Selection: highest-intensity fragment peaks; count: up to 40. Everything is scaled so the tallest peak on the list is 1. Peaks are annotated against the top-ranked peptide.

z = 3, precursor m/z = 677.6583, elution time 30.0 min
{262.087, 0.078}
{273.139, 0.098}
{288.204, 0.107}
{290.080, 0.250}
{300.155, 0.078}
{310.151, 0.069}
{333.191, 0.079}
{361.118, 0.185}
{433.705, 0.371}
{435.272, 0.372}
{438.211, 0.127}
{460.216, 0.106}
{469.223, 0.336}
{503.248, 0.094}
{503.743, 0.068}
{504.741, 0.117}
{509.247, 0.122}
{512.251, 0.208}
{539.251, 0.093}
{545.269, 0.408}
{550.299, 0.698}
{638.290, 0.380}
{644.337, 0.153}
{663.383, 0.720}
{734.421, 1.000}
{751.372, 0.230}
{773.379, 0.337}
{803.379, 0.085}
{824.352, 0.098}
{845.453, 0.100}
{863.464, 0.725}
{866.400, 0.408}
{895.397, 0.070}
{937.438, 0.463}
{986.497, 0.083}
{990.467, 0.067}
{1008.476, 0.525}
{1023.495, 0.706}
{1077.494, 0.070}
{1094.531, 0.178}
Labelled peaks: 734.421 y6, 863.464 y7, 663.383 y5, 1023.495 y8, 550.299 y4, 1008.476 b10, 937.438 b9, 866.400 b8, 638.290 b6, 435.272 y3, 433.705 b8(2+), 469.223 b9(2+), 290.080 int C[Carbamidomethyl]E, 751.372 b7, 512.251 y8(2+), 361.118 int AC[Carbamidomethyl]E, 1094.531 y9, 438.211 b4, 509.247 b5, 504.741 b10(2+), 288.204 y2, 460.216 b9-H2O(2+), 845.453 y7-H2O, 503.248 y8-H2O(2+), 539.251 y9-NH3(2+), 300.155 int IDA, 262.087 int C[Carbamidomethyl]E-CO, 310.151 b3, 990.467 b10-H2O
Candidate sequences:
1. TAHQAEIDAAC[Carbamidomethyl]EAIDFIR | very strong
Modifications: carbamidomethylation on C11
Molecular formula: C86H135N25O30S
Share of listed intensity explained: 85%
Cleavages seen: 14 of 17
Protein match: L-glutamate gamma-semialdehyde dehydrogenase (pruA, Q1CZZ5)
Residues: 133-150
Organism: Myxococcus xanthus
Measured neutral mass: 2029.953 Da
Residues the ladder does not order: T1-H3, I17-R18

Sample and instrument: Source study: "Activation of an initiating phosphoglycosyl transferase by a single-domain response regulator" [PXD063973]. This one is from Myxococcus xanthus DK 1622. Conditions of this sample: strain: DK1622 background; material: cells. enzyme=trypsin. Instrument used: Orbitrap Exploris 480. Fragmentation used: HCD.